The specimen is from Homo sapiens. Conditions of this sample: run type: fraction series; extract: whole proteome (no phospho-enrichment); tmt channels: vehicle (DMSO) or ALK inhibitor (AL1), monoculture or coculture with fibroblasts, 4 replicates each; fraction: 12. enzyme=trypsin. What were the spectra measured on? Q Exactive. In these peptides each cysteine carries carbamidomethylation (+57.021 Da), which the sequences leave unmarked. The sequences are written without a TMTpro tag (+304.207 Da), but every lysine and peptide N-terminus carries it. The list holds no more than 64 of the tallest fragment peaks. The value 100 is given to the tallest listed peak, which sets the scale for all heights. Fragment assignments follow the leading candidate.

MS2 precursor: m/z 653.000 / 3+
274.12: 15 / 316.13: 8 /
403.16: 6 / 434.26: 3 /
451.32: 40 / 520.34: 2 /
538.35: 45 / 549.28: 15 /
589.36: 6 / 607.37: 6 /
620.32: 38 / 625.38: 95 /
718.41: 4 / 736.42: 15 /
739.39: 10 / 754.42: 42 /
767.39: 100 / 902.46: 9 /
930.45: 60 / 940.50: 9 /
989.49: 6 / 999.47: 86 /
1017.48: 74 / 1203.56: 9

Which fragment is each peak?
451.32	y1
538.35	y2
625.38	y3
754.42	y4
940.50	y5
434.26	b1
620.32	b3
767.39	b4
930.45	b5
1017.48	b6
1203.56	b7
520.34	y2-H2O
607.37	y3-H2O
736.42	y4-H2O
999.47	b6-H2O
739.39	a4
902.46	a5
989.49	a6
274.12	int SW
316.13	int WE
403.16	int SWE

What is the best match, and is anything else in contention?
EDAFYSWESSK (0.99)

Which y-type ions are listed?
y1, y2, y3, y4 and y5.

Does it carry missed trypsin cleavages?
No, none.